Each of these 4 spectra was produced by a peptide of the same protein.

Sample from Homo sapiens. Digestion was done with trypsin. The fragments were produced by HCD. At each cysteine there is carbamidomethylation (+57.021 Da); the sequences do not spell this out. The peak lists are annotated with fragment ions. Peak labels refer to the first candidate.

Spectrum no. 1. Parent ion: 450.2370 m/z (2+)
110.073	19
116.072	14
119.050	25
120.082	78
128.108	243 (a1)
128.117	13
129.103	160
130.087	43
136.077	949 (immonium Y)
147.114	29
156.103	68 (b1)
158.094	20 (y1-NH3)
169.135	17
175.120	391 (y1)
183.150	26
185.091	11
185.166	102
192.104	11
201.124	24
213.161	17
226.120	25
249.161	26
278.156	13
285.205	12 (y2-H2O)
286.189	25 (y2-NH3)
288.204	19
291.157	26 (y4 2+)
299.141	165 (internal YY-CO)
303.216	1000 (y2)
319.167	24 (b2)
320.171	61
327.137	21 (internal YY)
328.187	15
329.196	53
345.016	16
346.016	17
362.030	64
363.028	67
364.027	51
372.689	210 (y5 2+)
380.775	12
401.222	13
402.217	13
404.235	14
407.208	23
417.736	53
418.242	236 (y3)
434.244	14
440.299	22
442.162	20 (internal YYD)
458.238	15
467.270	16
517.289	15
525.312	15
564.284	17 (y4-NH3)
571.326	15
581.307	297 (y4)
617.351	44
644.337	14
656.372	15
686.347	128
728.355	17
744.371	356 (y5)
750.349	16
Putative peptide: [+42.0106]-LYYDKR
Match confidence: 99%

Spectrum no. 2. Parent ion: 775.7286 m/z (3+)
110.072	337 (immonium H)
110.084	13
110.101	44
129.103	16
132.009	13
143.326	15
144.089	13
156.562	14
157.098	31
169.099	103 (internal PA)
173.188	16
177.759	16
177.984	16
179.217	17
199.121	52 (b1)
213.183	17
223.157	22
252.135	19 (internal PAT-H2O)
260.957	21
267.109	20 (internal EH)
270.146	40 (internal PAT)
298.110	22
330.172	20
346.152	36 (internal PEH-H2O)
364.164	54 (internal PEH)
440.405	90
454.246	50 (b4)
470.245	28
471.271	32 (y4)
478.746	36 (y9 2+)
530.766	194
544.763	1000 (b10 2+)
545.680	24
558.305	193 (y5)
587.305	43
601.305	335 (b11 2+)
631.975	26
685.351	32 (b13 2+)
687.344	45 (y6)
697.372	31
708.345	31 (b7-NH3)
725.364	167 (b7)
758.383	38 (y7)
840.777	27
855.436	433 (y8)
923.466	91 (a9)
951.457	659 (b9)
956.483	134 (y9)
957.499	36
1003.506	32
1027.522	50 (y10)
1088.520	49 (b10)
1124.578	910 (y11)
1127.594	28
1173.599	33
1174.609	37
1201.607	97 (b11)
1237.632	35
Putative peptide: [+42.0106]-RPASPSSPEHLPATPAESPAQR
Match confidence: 99%

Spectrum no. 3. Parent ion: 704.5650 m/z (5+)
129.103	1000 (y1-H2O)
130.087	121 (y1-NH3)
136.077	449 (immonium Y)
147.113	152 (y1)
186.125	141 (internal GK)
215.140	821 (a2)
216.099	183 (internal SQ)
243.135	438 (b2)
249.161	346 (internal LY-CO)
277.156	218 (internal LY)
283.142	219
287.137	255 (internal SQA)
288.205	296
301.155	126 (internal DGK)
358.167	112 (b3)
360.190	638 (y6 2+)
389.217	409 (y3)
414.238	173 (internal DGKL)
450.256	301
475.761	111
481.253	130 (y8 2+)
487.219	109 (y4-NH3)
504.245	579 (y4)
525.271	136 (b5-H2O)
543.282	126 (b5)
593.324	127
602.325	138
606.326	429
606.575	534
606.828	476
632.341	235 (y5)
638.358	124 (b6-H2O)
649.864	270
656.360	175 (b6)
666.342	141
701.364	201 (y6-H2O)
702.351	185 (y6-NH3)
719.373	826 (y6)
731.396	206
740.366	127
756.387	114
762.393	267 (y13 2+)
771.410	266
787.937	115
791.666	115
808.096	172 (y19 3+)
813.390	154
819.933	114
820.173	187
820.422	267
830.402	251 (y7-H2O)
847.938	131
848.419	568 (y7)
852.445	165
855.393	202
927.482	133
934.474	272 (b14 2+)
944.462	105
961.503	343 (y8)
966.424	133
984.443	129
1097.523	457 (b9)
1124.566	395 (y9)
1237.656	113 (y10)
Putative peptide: IEDGKLYYDKRWYHKSQAIYLESKDNQK
Match confidence: 99%

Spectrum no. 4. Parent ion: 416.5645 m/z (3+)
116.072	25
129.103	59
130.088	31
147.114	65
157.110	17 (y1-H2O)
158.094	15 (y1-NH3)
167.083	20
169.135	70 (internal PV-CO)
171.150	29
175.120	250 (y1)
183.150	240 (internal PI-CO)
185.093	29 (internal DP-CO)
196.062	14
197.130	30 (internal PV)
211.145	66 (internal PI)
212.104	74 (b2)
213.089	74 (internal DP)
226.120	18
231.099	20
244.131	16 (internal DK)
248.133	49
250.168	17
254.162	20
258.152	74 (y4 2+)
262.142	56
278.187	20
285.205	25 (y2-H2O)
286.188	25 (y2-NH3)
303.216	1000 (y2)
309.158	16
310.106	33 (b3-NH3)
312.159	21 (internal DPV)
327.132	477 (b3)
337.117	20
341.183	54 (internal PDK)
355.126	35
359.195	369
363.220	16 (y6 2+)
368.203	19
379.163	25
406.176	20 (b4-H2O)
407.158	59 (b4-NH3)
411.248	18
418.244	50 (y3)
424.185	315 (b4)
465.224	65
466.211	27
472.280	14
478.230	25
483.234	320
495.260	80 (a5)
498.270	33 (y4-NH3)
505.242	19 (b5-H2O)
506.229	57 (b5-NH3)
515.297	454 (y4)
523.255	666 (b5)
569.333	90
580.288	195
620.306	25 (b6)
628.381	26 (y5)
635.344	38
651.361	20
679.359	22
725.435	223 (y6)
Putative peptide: PNDPVPIPDKR
Match confidence: 99%

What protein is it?
Sin3 histone deacetylase corepressor complex component SDS3 (SUDS3, Q9H7L9).

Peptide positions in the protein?
PNDPVPIPDKR (189-199), RPASPSSPEHLPATPAESPAQR (231-252), IEDGKLYYDKRWYHKSQAIYLESKDNQK (257-284), LYYDKR (262-267).

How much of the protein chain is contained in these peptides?
The sequence coverage is 61 of 328 residues, equal to 19%.